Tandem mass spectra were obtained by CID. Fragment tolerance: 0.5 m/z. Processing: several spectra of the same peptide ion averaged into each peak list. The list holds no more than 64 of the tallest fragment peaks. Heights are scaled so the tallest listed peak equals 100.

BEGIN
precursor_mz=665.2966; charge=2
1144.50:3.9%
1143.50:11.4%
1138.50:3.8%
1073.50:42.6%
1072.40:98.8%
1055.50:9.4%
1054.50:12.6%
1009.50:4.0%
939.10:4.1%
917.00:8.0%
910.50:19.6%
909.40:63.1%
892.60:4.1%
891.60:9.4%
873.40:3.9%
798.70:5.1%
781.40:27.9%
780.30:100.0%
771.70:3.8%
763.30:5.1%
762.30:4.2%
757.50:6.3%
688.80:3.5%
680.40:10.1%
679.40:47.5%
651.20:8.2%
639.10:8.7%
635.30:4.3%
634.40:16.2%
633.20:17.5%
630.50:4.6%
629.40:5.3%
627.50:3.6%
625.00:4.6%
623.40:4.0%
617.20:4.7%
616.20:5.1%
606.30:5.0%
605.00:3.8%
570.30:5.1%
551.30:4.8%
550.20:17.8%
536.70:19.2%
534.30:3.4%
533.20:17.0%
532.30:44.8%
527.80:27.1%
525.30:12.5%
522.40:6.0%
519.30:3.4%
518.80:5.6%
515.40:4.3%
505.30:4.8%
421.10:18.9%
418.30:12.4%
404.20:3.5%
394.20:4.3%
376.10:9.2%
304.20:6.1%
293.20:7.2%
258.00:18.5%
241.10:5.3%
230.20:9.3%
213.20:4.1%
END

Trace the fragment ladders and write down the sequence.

The precursor appears at m/z 665.2966 with charge 2+; its neutral mass is 1328.579 Da.

y ions: C-terminus first, starting mass water plus a proton (19.018):
y2 304.20: +285.18 = a gap consistent with E + R, or V + W
y3 418.30: +114.10 = N
y4 532.30: +114.00 = N
y5 679.40: +147.10 = F
y6 780.30: +100.90 = T
y7 909.40: +129.10 = E
y8 1072.40: +163.00 = Y
y9 1143.50: +71.10 = A
Beyond the last y ion, up to the whole peptide (MH+): 186.09 = W

Series: b; read from: N-terminus; start: a proton (1.007):
b2 258.00: +256.99 = a gap consistent with A + W, or E + K/Q, or R + T
b3 421.10: +163.10 = Y
b4 550.20: +129.10 = E
b5 651.20: +101.00 = T

Putting the steps together: WAYETFNN[285.18 Da]. This is not a full sequence.

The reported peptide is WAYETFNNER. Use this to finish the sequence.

Gap 285.18 -> ER (285.144)
Its calculated mass is 1328.579 Da, and the precursor gives 1328.579.

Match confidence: 99%
Fragment matches: 304.20 [y2], 418.30 [y3], 532.30 [y4], 679.40 [y5], 780.30 [y6], 909.40 [y7], 1072.40 [y8], 536.70 [y8(2+)], 1143.50 [y9], 258.00 [b2], 421.10 [b3], 550.20 [b4], 651.20 [b5], 762.30 [y6-H2O], 763.30 [y6-NH3], 1054.50 [y8-H2O], 527.80 [y8-H2O(2+)], 633.20 [b5-H2O], 1009.50 [b8-NH3], 1138.50 [b9-NH3], 230.20 [a2], 533.20 [y4 isotope], 551.30 [b4 isotope], 680.40 [y5 isotope], 781.40 [y6 isotope], 910.50 [y7 isotope], 1055.50 [y8-H2O isotope], 1073.50 [y8 isotope], 1144.50 [y9 isotope]